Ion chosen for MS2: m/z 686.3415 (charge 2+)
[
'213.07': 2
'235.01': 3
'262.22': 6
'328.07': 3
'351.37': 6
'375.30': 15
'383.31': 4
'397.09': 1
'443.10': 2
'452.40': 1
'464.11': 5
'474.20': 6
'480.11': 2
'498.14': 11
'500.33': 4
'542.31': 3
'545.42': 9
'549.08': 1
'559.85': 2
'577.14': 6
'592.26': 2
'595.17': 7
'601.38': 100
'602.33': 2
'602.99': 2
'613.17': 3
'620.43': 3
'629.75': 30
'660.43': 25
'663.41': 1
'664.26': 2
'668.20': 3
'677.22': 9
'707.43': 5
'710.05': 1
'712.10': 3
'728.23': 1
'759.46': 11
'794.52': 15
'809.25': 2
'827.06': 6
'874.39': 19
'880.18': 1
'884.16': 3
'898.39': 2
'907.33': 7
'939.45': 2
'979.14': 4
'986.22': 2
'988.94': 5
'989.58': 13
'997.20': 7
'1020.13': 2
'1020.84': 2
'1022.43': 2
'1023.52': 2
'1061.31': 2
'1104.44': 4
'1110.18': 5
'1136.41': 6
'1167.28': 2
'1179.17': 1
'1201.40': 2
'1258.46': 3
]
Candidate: LGPDDDVDAVLSR [0.99]
PTMs: none
Elemental formula: C57H94N16O23
Precursor error: +0.5 ppm
Fragment matches:
y2: 262.22
y3: 375.30
y4: 474.20
y5: 545.42
y6: 660.43
y7: 759.46
y8: 874.39
y9: 989.58
y10: 1104.44
y11: 1201.40
y11++: 601.38
y12: 1258.46
y12++: 629.75
b4: 383.31
b5: 498.14
b6: 613.17
b7: 712.10
b9: 898.39
b6-H2O: 595.17
parent-H2O++: 677.22

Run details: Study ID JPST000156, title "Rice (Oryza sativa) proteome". In terms of species, the sample is from Oryza sativa. Recorded for this sample: material: undifferentiated cultured cells; extract: tryptic digest; fraction: SCX fraction 1. Enzymatic digestion was performed using trypsin. For these measurements the instrument was LTQ Orbitrap. Expect fragment mass errors of up to 0.5 m/z.